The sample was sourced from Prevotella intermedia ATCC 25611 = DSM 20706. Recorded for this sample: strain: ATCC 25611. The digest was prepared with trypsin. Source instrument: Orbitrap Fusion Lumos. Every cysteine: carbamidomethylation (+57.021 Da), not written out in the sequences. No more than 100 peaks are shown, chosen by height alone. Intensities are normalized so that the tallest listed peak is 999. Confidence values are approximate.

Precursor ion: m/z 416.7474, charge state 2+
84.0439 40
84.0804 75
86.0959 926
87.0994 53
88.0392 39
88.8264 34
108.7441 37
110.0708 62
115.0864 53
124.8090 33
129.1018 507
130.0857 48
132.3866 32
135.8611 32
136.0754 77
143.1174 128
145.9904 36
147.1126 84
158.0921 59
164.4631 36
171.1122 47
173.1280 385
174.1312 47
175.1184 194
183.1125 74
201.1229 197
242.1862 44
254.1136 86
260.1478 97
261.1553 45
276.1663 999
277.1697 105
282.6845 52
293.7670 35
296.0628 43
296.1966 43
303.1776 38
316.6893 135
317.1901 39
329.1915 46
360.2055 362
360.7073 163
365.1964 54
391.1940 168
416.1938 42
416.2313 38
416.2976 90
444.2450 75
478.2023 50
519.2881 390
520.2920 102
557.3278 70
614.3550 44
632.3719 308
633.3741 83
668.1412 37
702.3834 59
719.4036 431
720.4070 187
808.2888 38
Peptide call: ISIKDTR (prob. 0.99)
Mods: none | Monoisotopic mass: 831.4814 Da | Error: -1.4 ppm | Backbone bonds with an ion: 6 of 6 | Source protein: Phosphoenolpyruvate carboxykinase (ATP) (pckA, A0A2D3L7E1) | Location: 447-453 | Measured neutral mass: 831.480 Da | Order not fixed by the main ion series: none
Peak labels: 84.08 -> immonium K-NH3 | 86.10 -> immonium L/I | 87.10 -> immonium L/I 13C | 88.04 -> immonium D | 158.09 -> y1-NH3 | 173.13 -> a2 | 174.13 -> a2 13C | 175.12 -> y1 | 183.11 -> b2-H2O | 201.12 -> b2 | 242.19 -> int(IK) | 260.15 -> y4^2 | 276.17 -> y2 | 277.17 -> y2 13C | 296.20 -> b3-H2O | 316.69 -> y5^2 | 317.19 -> y5^2 13C | 360.21 -> y6^2 | 360.71 -> y6^2 13C | 391.19 -> y3 | 444.25 -> int(SIKD) | 519.29 -> y4 | 520.29 -> y4 13C | 557.33 -> b5 | 614.36 -> y5-H2O | 632.37 -> y5 | 633.37 -> y5 13C | 702.38 -> y6-NH3 | 719.40 -> y6 | 720.41 -> y6 13C